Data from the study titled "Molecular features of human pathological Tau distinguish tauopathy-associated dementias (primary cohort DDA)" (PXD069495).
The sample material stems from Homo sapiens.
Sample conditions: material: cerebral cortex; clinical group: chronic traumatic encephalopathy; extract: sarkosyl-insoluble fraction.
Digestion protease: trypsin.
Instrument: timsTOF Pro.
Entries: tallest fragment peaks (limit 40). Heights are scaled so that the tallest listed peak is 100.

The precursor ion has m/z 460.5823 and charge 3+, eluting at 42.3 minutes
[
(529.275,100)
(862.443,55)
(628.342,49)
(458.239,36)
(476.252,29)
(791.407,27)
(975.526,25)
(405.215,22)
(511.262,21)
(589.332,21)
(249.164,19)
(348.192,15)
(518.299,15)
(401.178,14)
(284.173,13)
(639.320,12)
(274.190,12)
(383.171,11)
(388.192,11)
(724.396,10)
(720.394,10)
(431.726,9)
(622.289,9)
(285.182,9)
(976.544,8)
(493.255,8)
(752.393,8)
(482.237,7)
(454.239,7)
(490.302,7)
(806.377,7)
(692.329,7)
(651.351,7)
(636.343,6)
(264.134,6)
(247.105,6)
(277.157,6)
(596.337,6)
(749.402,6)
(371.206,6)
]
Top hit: IQYLAYVASSHK, confident, 98%
PTMs: none | Formula: C64H98N16O18 | Error: +0.4 ppm | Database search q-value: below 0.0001 | Source protein: Myosin-9 (MYH9, P35579) | Neutral mass: 1378.725 Da | Cleavage: one end was not made by the enzyme
Fragment ions:
284.173	y2 +HK
371.206	y3 +S
458.239	y4 +S
529.275	y5 +A
628.342	y6 +V
791.407	y7 +Y
862.443	y8 +A
431.726	y8(2+)
975.526	y9 +L
405.215	b3 +IQY
518.299	b4 +L
589.332	b5 +A
752.393	b6 +Y
511.262	y5-H2O
388.192	b3-NH3
490.302	a4
277.157	internal YL
348.192	internal YLA
383.171	internal ASSH
476.252	internal QYLA